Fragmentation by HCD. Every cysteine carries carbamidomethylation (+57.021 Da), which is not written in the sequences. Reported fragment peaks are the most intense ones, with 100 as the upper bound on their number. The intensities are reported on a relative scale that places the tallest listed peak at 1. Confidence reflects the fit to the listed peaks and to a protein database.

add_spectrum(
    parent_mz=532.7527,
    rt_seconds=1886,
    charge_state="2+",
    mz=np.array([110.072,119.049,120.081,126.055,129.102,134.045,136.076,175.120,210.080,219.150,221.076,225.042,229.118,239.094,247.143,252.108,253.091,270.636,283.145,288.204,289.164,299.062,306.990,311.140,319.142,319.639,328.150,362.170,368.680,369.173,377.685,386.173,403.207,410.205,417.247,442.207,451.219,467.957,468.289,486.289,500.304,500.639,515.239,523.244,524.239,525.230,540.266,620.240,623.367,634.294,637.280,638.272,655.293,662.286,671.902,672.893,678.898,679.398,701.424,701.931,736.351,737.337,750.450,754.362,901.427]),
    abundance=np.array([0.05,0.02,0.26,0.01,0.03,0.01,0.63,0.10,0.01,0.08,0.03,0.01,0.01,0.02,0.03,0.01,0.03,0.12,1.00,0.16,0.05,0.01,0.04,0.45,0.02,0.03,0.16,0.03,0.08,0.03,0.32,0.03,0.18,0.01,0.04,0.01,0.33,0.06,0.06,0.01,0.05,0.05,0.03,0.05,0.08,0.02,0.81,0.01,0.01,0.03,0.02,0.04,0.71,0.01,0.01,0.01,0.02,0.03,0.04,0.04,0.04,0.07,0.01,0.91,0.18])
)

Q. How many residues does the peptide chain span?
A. It has 8 residues.

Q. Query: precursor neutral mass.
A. By the relation M = (m/z − 1.00728) × 2, M is 1063.491 Da.

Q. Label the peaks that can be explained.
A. y1 at 175.120; y2 at 289.164; y3 at 403.207; y4 at 540.266; y4++ at 270.636; y5 at 655.293; y5++ at 328.150; y6 at 754.362; y6++ at 377.685; y7 at 901.427; y7++ at 451.219; b2 at 311.140; b3 at 410.205; y4-NH3 at 523.244; y5-H2O at 637.280; y5-NH3 at 638.272; y5-H2O++ at 319.142; y5-NH3++ at 319.639; y6-H2O at 736.351; y6-NH3 at 737.337; y6-H2O++ at 368.680; y6-NH3++ at 369.173; a2 at 283.145; precursor-NH3++ at 524.239; internal HN at 252.108; internal FVD at 362.170; immonium H at 110.072; immonium F at 120.081; immonium Y at 136.076

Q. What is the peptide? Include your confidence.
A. YFVDHNNR (confidence 0.99)

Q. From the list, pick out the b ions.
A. b2 and b3.

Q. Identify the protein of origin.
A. E3 ubiquitin-protein ligase SMURF1 (SMURF1, Q9HCE7), residues 323 to 330 (not unique: other genes encoding it, 1).

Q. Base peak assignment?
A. m/z: 283.145 | Ion: a2 | Description: the first 2 residues (YF), charge 1+, minus CO

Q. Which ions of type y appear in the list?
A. y1, y2, y3, y4, y5, y6 and y7.